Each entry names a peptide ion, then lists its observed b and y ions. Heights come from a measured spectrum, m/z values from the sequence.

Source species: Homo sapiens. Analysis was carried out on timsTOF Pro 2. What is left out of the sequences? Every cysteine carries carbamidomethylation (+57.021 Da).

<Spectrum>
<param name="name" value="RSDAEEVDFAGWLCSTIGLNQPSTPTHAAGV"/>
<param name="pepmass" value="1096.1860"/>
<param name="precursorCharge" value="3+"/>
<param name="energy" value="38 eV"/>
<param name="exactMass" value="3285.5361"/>
<mzs>533.270 555.289 590.291 646.833 652.341 675.344 682.299 731.886 738.841 753.389 782.410 787.358 818.857 902.385 905.941 912.896 937.474 962.483 969.439 997.949 1049.453 1054.491 1065.532 1084.034 1111.513 1119.552 1175.542 1177.512 1179.575 1267.584 1292.659 1318.108 1349.681 1364.655 1462.765 1522.209</mzs>
<intensities>0.534 0.366 1.000 0.727 0.373 0.627 0.820 0.907 0.609 0.534 0.522 0.478 0.783 0.130 0.497 0.677 0.472 0.348 0.584 0.696 0.199 0.528 0.590 0.348 0.541 0.242 0.366 0.261 0.373 0.416 0.360 0.447 0.428 0.056 0.149 0.528</intensities>
<annotation>"y11^2" "y6" "y12^2" "y13^2" "y7" "y14^2" "b12^2" "y15^2" "b13^2" "y8" "y16^2" "b7" "b14^2" "b8" "y18^2" "b16^2" "y10" "y19^2" "b17^2" "b18^2" "b9" "b19^2" "y11" "y21^2" "b20^2" "y22^2" "b21^2" "b11" "y12" "b23^2" "y13" "b24^2" "y14" "y26^2" "y15" "y29^2"</annotation>
</Spectrum>

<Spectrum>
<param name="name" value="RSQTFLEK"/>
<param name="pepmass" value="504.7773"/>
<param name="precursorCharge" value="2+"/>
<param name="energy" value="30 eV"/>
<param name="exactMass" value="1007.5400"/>
<mzs>276.155 372.199 389.239 473.247 536.308 620.315 637.356 733.399 765.414 852.446 862.442</mzs>
<intensities>0.466 0.190 0.287 1.000 0.392 0.451 0.250 0.343 0.295 0.422 0.418</intensities>
<annotation>"y2" "b3" "y3" "b4" "y4" "b5" "y5" "b6" "y6" "y7" "b7"</annotation>
</Spectrum>

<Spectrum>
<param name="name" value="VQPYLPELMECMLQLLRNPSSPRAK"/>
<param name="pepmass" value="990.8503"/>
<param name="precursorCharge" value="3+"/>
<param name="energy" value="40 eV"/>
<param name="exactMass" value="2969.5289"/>
<mzs>488.250 601.334 742.421 940.514 1071.554 1185.608 1200.597 1242.150 1372.208</mzs>
<intensities>0.561 0.583 0.568 0.651 0.318 1.000 0.402 0.659 0.462</intensities>
<annotation>"b4" "b5" "y7" "b8" "b9" "y20^2" "b10" "y21^2" "y23^2"</annotation>
</Spectrum>

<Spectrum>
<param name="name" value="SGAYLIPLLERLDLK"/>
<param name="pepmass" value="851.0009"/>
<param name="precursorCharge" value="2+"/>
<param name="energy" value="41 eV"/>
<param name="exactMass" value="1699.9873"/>
<mzs>216.098 260.197 375.224 379.161 488.308 492.245 605.329 644.409 702.382 773.452 815.466 886.536 928.550 999.620 1057.593 1096.672 1209.757 1213.694 1322.841 1326.778 1441.805 1554.889 1556.941</mzs>
<intensities>0.043 0.039 0.029 0.181 0.041 0.763 0.392 0.095 0.028 0.082 0.049 0.062 0.039 0.054 0.051 1.000 0.085 0.013 0.046 0.040 0.048 0.043 0.013</intensities>
<annotation>"b3" "y2" "y3" "b4" "y4" "b5" "b6" "y5" "b7" "y6" "b8" "y7" "b9" "y8" "b10" "y9" "y10" "b11" "y11" "b12" "b13" "b14" "y13"</annotation>
</Spectrum>

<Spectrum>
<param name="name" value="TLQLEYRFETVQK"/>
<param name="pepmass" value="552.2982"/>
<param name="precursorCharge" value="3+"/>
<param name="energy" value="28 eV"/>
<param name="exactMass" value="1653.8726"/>
<mzs>343.198 475.287 535.785 590.803 600.306 604.330 641.327 656.848 690.862 720.878 751.398 777.420 1199.605</mzs>
<intensities>0.160 0.208 0.212 0.100 0.253 0.107 0.199 0.276 0.320 1.000 0.119 0.445 0.148</intensities>
<annotation>"b3" "y4" "y8^2" "b9^2" "y9^2" "y5" "b10^2" "y10^2" "b11^2" "y11^2" "y6" "y12^2" "y9"</annotation>
</Spectrum>

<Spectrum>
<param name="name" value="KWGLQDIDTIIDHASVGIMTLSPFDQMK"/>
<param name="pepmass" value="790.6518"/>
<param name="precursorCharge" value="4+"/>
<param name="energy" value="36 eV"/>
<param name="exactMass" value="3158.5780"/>
<mzs>383.184 668.307 765.360 768.396 847.431 852.392 896.965 925.476 965.476 982.018 1047.538</mzs>
<intensities>0.662 0.472 0.725 0.771 0.771 0.449 0.795 1.000 0.575 0.599 0.732</intensities>
<annotation>"y6^2" "y5" "y6" "b13^2" "b15^2" "y7" "b16^2" "b17^2" "y8" "b18^2" "b19^2"</annotation>
</Spectrum>

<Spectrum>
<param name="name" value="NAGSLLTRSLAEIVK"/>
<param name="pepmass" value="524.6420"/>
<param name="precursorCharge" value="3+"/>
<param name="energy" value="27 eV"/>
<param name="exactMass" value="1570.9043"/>
<mzs>488.308 565.351 693.919 713.407 729.438 900.490</mzs>
<intensities>0.615 0.723 0.869 0.885 1.000 0.708</intensities>
<annotation>"y4" "y10^2" "y13^2" "b14^2" "y14^2" "b9"</annotation>
</Spectrum>

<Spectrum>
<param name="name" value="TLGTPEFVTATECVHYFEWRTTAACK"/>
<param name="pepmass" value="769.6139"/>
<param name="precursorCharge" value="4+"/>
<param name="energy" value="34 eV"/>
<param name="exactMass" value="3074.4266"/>
<mzs>272.160 373.208 497.250 635.306 716.838 785.367 807.414 979.438 993.493 1017.525 1029.962 1065.480 1116.004 1165.538 1239.073 1352.120</mzs>
<intensities>0.687 1.000 0.856 0.881 0.085 0.322 0.153 0.542 0.517 0.678 0.839 0.534 0.687 0.475 0.627 0.729</intensities>
<annotation>"b3" "b4" "y8^2" "y10^2" "y11^2" "y12^2" "y7" "y15^2" "y8" "b10" "y16^2" "y17^2" "y18^2" "y19^2" "y20^2" "y22^2"</annotation>
</Spectrum>

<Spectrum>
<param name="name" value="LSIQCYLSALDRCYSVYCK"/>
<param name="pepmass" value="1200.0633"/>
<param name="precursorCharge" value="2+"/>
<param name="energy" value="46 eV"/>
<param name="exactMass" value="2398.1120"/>
<mzs>307.143 470.207 569.275 656.307 1135.502</mzs>
<intensities>0.743 0.852 1.000 0.277 0.594</intensities>
<annotation>"y2" "y3" "y4" "y5" "y8"</annotation>
</Spectrum>

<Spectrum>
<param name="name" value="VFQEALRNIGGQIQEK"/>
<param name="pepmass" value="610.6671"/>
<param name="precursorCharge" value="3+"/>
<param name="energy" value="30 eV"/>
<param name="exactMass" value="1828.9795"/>
<mzs>247.144 276.155 375.203 404.214 422.737 479.759 517.298 536.301 571.817 628.359 663.878 702.378 728.399 759.400 777.923 792.429 844.468 865.963 872.484 958.510 1185.637</mzs>
<intensities>0.260 0.277 0.245 0.220 0.235 0.267 0.294 0.136 0.374 0.250 0.220 0.215 0.384 0.322 0.354 1.000 0.235 0.337 0.094 0.141 0.149</intensities>
<annotation>"b2" "y2" "b3" "y3" "b7^2" "b8^2" "y4" "b9^2" "y10^2" "y11^2" "y12^2" "y6" "y13^2" "y7" "b14^2" "y14^2" "b7" "y15^2" "y8" "b8" "b11"</annotation>
</Spectrum>

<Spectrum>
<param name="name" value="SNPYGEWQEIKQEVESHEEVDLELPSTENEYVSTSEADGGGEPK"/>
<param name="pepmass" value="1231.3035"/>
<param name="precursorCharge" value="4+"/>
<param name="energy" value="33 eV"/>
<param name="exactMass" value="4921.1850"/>
<mzs>544.273 730.337 859.379 946.411 1027.445 1047.459 1085.987 1134.491 1150.509 1233.559 1396.623 1435.162 1699.271</mzs>
<intensities>0.897 0.421 0.556 0.484 0.595 0.793 0.897 0.817 1.000 0.389 0.381 0.524 0.444</intensities>
<annotation>"y6" "y8" "y9" "y10" "y20^2" "y11" "b18^2" "y12" "b19^2" "y13" "y14" "b24^2" "b29^2"</annotation>
</Spectrum>

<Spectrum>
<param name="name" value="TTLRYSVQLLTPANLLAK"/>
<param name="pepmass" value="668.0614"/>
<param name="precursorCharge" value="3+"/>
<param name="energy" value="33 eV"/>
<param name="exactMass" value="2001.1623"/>
<mzs>218.150 363.729 411.229 414.253 472.288 475.259 531.801 558.361 629.398 635.351 722.383 726.451 821.452 827.499 900.541 940.583 949.510 1053.667 1062.594 1175.678 1181.725 1276.726</mzs>
<intensities>0.271 0.523 0.422 0.106 0.550 0.463 0.596 0.431 0.362 0.133 0.174 1.000 0.353 0.748 0.427 0.482 0.408 0.041 0.417 0.362 0.459 0.257</intensities>
<annotation>"y2" "y7^2" "b7^2" "y8^2" "b4" "b8^2" "b9^2" "y5" "y6" "b5" "b6" "y7" "b7" "y8" "y16^2" "y9" "b8" "y10" "b9" "b10" "y11" "b11"</annotation>
</Spectrum>

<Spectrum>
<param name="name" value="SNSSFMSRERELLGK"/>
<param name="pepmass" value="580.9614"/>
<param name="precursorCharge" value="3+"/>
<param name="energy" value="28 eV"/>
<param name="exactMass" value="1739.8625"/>
<mzs>289.114 430.302 544.315 609.835 656.291 683.369 726.885 769.375 770.401 797.886 827.422 1026.431</mzs>
<intensities>0.688 0.144 0.562 0.488 0.862 0.456 1.000 0.675 0.856 0.913 0.569 0.169</intensities>
<annotation>"b3" "y4" "y9^2" "y10^2" "b11^2" "y11^2" "y12^2" "b13^2" "y13^2" "b14^2" "y14^2" "b9"</annotation>
</Spectrum>

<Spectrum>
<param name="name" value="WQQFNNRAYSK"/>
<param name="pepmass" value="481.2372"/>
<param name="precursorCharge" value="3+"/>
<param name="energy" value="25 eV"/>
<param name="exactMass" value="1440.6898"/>
<mzs>234.145 397.208 500.254 564.283 590.272 624.346 628.313 648.299 738.389 852.432 999.501 1127.559</mzs>
<intensities>0.612 0.492 0.433 0.492 0.302 0.392 1.000 0.410 0.340 0.164 0.183 0.261</intensities>
<annotation>"y2" "y3" "y8^2" "y9^2" "b4" "y5" "y10^2" "b10^2" "y6" "y7" "y8" "y9"</annotation>
</Spectrum>